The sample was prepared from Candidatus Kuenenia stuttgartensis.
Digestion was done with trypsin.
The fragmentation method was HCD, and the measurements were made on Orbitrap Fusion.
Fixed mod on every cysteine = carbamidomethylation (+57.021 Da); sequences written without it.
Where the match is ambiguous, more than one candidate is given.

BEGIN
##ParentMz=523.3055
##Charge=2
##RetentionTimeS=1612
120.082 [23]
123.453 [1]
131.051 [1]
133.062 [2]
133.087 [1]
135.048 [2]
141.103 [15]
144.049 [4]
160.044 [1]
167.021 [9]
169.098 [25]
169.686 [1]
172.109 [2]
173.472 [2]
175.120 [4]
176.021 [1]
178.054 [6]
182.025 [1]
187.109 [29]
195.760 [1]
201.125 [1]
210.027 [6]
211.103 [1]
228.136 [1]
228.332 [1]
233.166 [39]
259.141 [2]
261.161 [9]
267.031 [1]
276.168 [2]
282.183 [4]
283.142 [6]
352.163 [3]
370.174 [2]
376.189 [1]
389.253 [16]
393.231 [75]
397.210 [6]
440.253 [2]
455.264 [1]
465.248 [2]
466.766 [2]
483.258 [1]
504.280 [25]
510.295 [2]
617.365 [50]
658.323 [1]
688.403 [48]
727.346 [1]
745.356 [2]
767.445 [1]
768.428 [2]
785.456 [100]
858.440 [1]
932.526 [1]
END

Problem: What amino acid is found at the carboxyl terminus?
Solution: R, arginine.

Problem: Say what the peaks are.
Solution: {"y7": 785.46, "y7++": 393.23, "y5": 617.37, "y6": 688.40, "a2": 233.17, "internal PA": 169.10, "y4": 504.28, "F immonium": 120.08, "y3": 389.25, "internal PA-CO": 141.10, "b2": 261.16, "internal PAID": 397.21, "internal PAI": 282.18, "y1": 175.12, "y8++": 466.77, "y2": 276.17, "y7-NH3": 768.43, "y2-NH3": 259.14, "internal PAIDI": 510.30, "y8": 932.53, "y7-H2O": 767.45}

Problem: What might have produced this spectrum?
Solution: LFPAIDITR
Posterior probability: 99%